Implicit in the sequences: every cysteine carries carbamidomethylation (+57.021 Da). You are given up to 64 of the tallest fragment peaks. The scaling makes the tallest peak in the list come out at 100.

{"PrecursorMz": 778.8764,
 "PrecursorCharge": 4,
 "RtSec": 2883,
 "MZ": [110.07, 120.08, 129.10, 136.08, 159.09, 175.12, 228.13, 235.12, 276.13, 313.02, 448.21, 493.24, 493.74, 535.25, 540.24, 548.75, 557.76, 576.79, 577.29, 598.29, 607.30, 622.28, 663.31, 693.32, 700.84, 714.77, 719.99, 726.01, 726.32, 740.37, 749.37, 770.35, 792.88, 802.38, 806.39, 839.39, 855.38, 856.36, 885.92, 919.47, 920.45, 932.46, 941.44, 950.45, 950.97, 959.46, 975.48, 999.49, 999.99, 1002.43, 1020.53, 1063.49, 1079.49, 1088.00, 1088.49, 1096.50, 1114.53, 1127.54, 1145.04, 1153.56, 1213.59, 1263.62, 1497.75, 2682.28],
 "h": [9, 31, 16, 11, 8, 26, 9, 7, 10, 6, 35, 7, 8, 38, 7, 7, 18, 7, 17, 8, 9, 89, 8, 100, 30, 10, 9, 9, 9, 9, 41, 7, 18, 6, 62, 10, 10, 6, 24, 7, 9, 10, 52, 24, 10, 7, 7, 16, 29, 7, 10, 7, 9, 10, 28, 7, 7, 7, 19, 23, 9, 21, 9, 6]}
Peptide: ESHKDEIFQVQWSPHNETILASSGTDR isolated at M+1 [0.90]
Chemical formula: C134H203N39O47 | Intensity explained: 78% | Cleavages seen: 19 of 26 | Protein's organism: Homo sapiens | Residues the ladder does not order: E1-E6, N16-E17, G24-T25
Assigned peaks: imm. H 110.07; imm. F 120.08; imm. W 159.09; y1 175.12; int QV 228.13; int PH 235.12; int FQ 276.13; y4 448.21; b8²⁺ 493.74; y5 535.25; b9-H2O²⁺ 548.75; b9²⁺ 557.76; b10-H2O²⁺ 598.29; b10²⁺ 607.30; y6 622.28; y7 693.32; y13²⁺ 700.84; b6 726.32; y14-H2O²⁺ 740.37; y14²⁺ 749.37; y15²⁺ 792.88; y8 806.39; b7 839.39; y16²⁺ 885.92; y9 919.47; b25³⁺ 941.44; y18²⁺ 999.49; y18²⁺ isotope 999.99; y10 1020.53; b18-H2O²⁺ 1088.00; b18-NH3²⁺ 1088.49; b9-H2O 1096.50; b9 1114.53; b19-NH3²⁺ 1145.04; b19²⁺ 1153.56; b10 1213.59; y12 1263.62; y14 1497.75

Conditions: Species of origin: Homo sapiens. Ions fragmented via HCD.